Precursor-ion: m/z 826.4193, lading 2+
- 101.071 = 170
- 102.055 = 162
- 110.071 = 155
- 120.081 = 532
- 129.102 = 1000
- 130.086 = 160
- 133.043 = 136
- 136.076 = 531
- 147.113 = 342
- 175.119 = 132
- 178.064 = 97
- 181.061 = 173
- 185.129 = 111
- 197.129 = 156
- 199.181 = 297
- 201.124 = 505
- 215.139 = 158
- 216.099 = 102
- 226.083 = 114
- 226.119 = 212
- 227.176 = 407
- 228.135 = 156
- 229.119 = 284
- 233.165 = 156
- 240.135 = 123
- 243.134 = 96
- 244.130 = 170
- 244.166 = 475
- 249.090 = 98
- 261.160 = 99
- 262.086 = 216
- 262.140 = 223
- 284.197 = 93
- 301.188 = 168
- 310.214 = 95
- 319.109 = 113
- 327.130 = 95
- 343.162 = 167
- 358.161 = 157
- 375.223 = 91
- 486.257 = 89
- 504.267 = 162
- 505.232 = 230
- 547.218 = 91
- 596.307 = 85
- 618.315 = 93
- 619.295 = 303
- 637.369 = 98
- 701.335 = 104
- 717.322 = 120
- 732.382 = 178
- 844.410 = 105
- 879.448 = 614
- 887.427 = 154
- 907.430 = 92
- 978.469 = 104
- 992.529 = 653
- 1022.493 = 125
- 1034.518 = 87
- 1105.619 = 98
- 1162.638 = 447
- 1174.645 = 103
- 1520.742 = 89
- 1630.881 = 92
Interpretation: VENM(ox)GIIFIDEIDK
Assignment confidence: 99%
Monoisotopic mass: 1650.8175 Da
Precursor mass error: +4.0 ppm
Explained intensity: 53%
Observed mass: 1650.824 Da
Stretches of unproven order: V1-E2
Fragment assignments:
- 101.071 = 170 ?
- 102.055 = 162 immonium E
- 110.071 = 155 ?
- 120.081 = 532 immonium F
- 129.102 = 1000 y1-H2O
- 130.086 = 160 y1-NH3
- 133.043 = 136 ?
- 136.076 = 531 ?
- 147.113 = 342 y1
- 175.119 = 132 ?
- 178.064 = 97 ?
- 181.061 = 173 ?
- 185.129 = 111 ?
- 197.129 = 156 ?
- 199.181 = 297 ?
- 201.124 = 505 a2
- 215.139 = 158 ?
- 216.099 = 102 ?
- 226.083 = 114 ?
- 226.119 = 212 ?
- 227.176 = 407 ?
- 228.135 = 156 ?
- 229.119 = 284 b2
- 233.165 = 156 ?
- 240.135 = 123 ?
- 243.134 = 96 ?
- 244.130 = 170 y2-H2O
- 244.166 = 475 ?
- 249.090 = 98 ?
- 261.160 = 99 ?
- 262.086 = 216 ?
- 262.140 = 223 y2
- 284.197 = 93 internal-GII
- 301.188 = 168 ?
- 310.214 = 95 ?
- 319.109 = 113 internal-NM(ox)G
- 327.130 = 95 ?
- 343.162 = 167 b3
- 358.161 = 157 internal-IDE
- 375.223 = 91 y3
- 486.257 = 89 y4-H2O
- 504.267 = 162 y4
- 505.232 = 230 internal-FIDE
- 547.218 = 91 b5
- 596.307 = 85 b6-CH4SO
- 618.315 = 93 ?
- 619.295 = 303 y5
- 637.369 = 98 ?
- 701.335 = 104 ?
- 717.322 = 120 ?
- 732.382 = 178 y6
- 844.410 = 105 ?
- 879.448 = 614 y7
- 887.427 = 154 ?
- 907.430 = 92 ?
- 978.469 = 104 ?
- 992.529 = 653 y8
- 1022.493 = 125 ?
- 1034.518 = 87 ?
- 1105.619 = 98 y9
- 1162.638 = 447 y10
- 1174.645 = 103 ?
- 1520.742 = 89 ?
- 1630.881 = 92 ?

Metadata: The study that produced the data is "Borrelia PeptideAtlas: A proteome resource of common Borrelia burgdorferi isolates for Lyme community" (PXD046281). The sample was sourced from Borreliella burgdorferi. Sample conditions: run type: fraction series; strain: B31-5A4; extract: total proteome, high pH reversed-phase fractionation; fraction: fraction 13.